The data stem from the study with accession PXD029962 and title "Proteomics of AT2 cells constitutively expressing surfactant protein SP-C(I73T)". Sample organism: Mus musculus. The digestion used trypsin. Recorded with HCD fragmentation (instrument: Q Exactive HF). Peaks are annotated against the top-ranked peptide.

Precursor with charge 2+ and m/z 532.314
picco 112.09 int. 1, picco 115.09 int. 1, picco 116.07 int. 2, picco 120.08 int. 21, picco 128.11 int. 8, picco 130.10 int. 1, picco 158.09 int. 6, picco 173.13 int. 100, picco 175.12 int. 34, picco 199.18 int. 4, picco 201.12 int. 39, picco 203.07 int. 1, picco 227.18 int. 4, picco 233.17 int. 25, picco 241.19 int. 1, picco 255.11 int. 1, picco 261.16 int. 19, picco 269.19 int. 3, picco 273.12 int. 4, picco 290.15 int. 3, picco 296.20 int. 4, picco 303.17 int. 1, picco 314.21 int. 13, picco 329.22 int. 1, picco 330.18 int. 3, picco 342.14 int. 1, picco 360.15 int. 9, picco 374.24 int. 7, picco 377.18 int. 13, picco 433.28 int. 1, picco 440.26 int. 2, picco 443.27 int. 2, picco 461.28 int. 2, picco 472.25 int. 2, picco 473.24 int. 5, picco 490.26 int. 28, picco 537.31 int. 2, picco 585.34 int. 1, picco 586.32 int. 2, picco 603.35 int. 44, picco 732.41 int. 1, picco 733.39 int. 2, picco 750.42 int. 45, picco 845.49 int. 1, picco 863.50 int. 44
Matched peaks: 112.09 is Imm-R-NH3, 120.08 is Imm-F, 158.09 is y1-NH3, 173.13 is a2, 175.12 is y1, 199.18 is int(IL-CO), 201.12 is b2, 203.07 is int(SD), 227.18 is int(IL), 233.17 is int(LF-CO), 261.16 is int(LF), 273.12 is y2-NH3, 290.15 is y2, 296.20 is b3-H2O, 314.21 is b3, 360.15 is y3-NH3, 374.24 is int(ILF), 377.18 is y3, 433.28 is a4, 443.27 is b4-H2O, 461.28 is b4, 472.25 is y4-H2O, 473.24 is y4-NH3, 490.26 is y4, 585.34 is y5-H2O, 586.32 is y5-NH3, 603.35 is y5, 732.41 is y6-H2O, 733.39 is y6-NH3, 750.42 is y6, 845.49 is y7-H2O, 863.50 is y7
Interpretation: SILFLLSDR
Confidence: very strong
Competing matches: none found
PTMs: none
Bond coverage: 7 of 8
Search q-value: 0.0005
Observed mass: 1062.613 Da
Cleavage: one end was not made by the enzyme